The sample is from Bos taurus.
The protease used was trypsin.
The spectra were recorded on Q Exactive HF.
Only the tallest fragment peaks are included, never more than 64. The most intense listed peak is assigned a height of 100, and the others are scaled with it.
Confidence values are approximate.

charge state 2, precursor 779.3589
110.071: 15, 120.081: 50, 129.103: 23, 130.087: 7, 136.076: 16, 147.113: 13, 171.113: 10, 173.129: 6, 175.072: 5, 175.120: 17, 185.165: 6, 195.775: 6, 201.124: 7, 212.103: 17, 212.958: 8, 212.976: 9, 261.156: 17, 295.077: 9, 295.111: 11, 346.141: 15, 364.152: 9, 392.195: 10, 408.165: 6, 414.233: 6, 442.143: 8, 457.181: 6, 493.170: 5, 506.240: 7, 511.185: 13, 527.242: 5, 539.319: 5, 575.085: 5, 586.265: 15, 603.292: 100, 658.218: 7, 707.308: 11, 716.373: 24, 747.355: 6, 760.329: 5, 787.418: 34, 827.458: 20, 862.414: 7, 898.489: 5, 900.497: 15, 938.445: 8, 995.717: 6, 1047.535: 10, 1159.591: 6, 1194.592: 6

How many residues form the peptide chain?
It has 13 residues.

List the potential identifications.
DTFM[Oxidation]M[Oxidation]IALPNMNK (very strong, 99%)

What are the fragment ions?
imm. F: 120.081
y1-H2O+: 129.103
y1-NH3+: 130.087
y1+: 147.113
PN internal: 212.103
y2+: 261.156
M[Oxidation]M[Oxidation] internal: 295.077
FM[Oxidation] internal: 295.111
b3-H2O+: 346.141
b3+: 364.152
y3+: 392.195
M[Oxidation]M[Oxidation]I internal: 408.165
FM[Oxidation]M[Oxidation] internal: 442.143
b4-H2O+: 493.170
y4+: 506.240
b4+: 511.185
y5-NH3+: 586.265
y5+: 603.292
b5+: 658.218
b6-CH4SO+: 707.308
y6+: 716.373
prec-CH4SO++: 747.355
y7+: 787.418
y8+: 900.497
y9+: 1047.535

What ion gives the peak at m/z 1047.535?
The annotation at m/z 1047.535 is y9+, which stands for the last 9 residues (MIALPNMNK), charge 1+.